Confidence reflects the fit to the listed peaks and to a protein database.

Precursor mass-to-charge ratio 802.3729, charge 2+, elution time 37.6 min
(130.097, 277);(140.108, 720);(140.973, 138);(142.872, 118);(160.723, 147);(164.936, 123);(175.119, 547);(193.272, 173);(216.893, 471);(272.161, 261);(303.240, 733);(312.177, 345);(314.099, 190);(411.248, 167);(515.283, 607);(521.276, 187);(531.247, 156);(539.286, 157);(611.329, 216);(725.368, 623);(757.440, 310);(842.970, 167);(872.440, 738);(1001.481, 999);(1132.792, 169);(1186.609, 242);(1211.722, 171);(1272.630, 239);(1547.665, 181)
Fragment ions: 175.119 (y1); 312.177 (y2); 411.248 (y3); 611.329 (y5); 725.368 (y6); 872.440 (y7); 1001.481 (y8); 1272.630 (y10); 314.099 (b3-H2O); 272.161 (internal-SK[Propionyl])
Suggested sequence: DSESK[Propionyl]EFNAEVHR
ID confidence: 0.90
Lower-ranked matches: none
Modifications: propionylation on K5 | Molecular formula: C67H102N20O26 | Error: +2.4 ppm | Explained intensity: 45% | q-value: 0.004 | Termini: one end was not made by the enzyme

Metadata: The sample was taken from Homo sapiens. Conditions of this sample: run type: blank. Cleaved with trypsin. Recorded with HCD fragmentation (instrument: Q Exactive HF).